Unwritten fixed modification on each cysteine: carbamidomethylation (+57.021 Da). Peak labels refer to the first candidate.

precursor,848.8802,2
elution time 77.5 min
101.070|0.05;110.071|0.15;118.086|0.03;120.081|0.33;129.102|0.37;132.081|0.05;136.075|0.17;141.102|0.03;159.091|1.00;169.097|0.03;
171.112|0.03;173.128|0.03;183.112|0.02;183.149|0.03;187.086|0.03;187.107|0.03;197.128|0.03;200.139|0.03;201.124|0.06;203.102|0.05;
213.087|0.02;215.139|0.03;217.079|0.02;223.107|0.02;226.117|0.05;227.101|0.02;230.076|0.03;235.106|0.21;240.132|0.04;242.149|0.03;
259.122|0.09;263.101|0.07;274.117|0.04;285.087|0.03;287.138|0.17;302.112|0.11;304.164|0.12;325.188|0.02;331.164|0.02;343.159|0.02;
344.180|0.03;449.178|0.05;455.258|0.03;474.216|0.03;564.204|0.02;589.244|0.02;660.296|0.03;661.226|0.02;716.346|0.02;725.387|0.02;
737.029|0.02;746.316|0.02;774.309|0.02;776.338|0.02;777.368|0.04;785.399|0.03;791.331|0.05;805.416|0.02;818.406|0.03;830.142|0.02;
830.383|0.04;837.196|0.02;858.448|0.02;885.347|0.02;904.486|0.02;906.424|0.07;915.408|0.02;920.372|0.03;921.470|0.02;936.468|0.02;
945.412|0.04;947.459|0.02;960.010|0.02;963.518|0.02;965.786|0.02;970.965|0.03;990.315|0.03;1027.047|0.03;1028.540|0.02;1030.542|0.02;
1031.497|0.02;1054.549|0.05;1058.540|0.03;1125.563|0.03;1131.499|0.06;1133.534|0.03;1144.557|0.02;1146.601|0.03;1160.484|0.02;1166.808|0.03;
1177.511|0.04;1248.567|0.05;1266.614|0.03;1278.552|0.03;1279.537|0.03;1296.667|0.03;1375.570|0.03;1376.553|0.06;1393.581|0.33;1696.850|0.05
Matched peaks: 118.086 (y1) | 120.081 (imm F) | 159.091 (imm W) | 217.079 (internal TD) | 230.076 (internal DN) | 235.106 (a2) | 263.101 (b2) | 274.117 (internal WD-CO) | 302.112 (internal WD) | 304.164 (y2) | 343.159 (internal DNL) | 449.178 (b3) | 474.216 (internal KETD) | 564.204 (b4) | 661.226 (b5-NH3) | 774.309 (b6-NH3) | 777.368 (y6) | 791.331 (b6) | 906.424 (y7) | 920.372 (b7) | 1133.534 (y9) | 1160.484 (b9-NH3) | 1177.511 (b9) | 1248.567 (y10) | 1278.552 (b10) | 1375.570 (b11-H2O) | 1376.553 (b11-NH3) | 1393.581 (b11)
Call: DFWDNLEKETDWV
Confidence: 99%
Alternative assignments: none
Calculated mass: 1695.7417 Da
Precursor error: +2.5 ppm
Matched intensity: 50%
Backbone bonds with an ion: 9 of 12
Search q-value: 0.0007
Protein match: Apolipoprotein A-I (Apoa1, Q00623)
Residues: 93-105
Protein's organism: Mus musculus

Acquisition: Organism(s): Mus musculus. Recorded for this sample: extract: 80% acetonitrile supernatant, HLB solid phase extraction, reduced and alkylated peptides. Digestion enzyme: none used. Tandem mass spectra were obtained on Q Exactive.